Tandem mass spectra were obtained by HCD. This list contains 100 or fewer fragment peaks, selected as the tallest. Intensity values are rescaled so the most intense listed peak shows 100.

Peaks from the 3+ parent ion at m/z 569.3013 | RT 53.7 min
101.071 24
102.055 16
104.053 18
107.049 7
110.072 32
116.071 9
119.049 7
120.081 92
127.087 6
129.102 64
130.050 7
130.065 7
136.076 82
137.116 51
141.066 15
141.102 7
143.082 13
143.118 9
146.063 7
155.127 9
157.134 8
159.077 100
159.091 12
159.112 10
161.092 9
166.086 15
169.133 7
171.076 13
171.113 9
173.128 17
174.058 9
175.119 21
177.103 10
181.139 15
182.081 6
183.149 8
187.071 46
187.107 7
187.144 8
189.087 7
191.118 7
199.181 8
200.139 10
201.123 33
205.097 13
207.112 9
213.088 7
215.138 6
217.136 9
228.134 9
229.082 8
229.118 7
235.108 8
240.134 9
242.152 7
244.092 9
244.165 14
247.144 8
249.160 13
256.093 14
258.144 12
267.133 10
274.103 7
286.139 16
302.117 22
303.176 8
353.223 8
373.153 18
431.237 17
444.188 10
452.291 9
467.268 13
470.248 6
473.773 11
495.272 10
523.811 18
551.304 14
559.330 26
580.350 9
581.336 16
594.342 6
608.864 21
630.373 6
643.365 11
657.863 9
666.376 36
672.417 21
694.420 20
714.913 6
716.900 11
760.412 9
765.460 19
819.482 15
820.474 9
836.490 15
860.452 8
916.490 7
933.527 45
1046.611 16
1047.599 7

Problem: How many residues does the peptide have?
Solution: Its length is 15 residues.

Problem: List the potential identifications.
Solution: DASTN[Deamidated]GLINFIKQQR - 99%

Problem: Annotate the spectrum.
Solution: 159.077 (a2) | 120.081 (imm(F)) | 187.071 (b2) | 933.527 (y7) | 666.376 (y11^2) | 559.330 (y4) | 101.071 (imm(Q)) | 608.864 (y10^2) | 672.417 (y5) | 175.119 (y1) | 523.811 (y8^2) | 431.237 (y3) | 1046.611 (y8) | 286.139 (int N[Deamidated]GL) | 819.482 (y6) | 256.093 (b3-H2O) | 467.268 (y7^2) | 716.900 (y12^2) | 580.350 (y9^2) | 760.412 (y13^2) | 657.863 (y11-NH3^2) | 303.176 (y2) | 916.490 (y7-NH3) | 274.103 (b3)

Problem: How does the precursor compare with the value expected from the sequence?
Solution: A theoretical m/z of 569.3004 puts the error at +1.5 ppm.

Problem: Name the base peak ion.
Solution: That peak, m/z 159.077, is a2: the first 2 residues (DA), charge 1+, minus CO.